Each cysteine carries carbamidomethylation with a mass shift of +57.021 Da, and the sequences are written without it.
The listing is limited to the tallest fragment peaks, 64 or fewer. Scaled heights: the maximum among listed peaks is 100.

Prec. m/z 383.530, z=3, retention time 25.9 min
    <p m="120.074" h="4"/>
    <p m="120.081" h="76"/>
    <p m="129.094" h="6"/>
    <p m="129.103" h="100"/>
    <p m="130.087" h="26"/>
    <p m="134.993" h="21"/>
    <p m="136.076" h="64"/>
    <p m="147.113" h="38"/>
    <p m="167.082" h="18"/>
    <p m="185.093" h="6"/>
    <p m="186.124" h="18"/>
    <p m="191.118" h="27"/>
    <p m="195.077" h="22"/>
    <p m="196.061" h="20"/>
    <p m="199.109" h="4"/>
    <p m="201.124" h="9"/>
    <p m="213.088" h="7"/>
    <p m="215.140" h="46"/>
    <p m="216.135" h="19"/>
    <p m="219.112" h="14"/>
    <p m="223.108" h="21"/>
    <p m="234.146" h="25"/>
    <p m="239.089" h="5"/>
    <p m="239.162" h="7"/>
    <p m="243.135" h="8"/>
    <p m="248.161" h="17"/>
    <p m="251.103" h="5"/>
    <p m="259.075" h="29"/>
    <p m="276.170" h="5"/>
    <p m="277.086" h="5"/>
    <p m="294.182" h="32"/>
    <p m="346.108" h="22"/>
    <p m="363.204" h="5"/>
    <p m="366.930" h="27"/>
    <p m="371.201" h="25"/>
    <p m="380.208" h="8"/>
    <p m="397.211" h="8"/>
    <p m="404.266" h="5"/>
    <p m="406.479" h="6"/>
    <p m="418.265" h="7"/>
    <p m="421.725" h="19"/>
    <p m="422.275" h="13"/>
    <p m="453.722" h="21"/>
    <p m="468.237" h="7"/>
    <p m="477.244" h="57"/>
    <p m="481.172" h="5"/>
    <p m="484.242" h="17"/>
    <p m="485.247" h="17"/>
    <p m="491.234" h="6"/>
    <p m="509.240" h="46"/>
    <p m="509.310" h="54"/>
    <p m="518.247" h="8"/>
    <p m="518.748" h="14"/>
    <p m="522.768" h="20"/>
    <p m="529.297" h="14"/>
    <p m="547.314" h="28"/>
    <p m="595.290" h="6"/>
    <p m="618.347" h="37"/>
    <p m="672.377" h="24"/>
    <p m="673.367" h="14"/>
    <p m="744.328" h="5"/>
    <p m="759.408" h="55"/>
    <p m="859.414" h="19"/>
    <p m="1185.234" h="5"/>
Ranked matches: {"LEM(ox)SYSKFK": "99%"}
Mods: oxidation on M3
Formula: C52H81N11O16S
Matched intensity: 57%
Cleavages seen: 8 of 8
From protein: UDP-N-acetylglucosamine--dolichyl-phosphate N-acetylglucosaminephosphotransferase (DPAGT1, Q9H3H5)
Species: Homo sapiens
Matched peaks:
129.103  y1-H2O
120.081  F immonium
136.076  Y immonium
759.408  y6
509.310  y4
509.240  y8-H2O(2+)
215.140  a2
147.113  y1
294.182  y2
259.075  int. EM(ox)-H2O
130.087  y1-NH3
371.201  y6-H2O(2+)
672.377  y5
453.722  y7(2+)
223.108  int. SY-CO
421.725  y7-CH4SO(2+)
216.135  int. SK
422.275  y3
518.247  y8(2+)
243.135  b2
380.208  y6(2+)
276.170  y2-H2O
251.103  int. SY
404.266  y3-H2O
363.204  int. SKF
277.086  int. EM(ox)

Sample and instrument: The sample was sourced from Homo sapiens. Cleaved with trypsin. Ion dissociation was performed by HCD.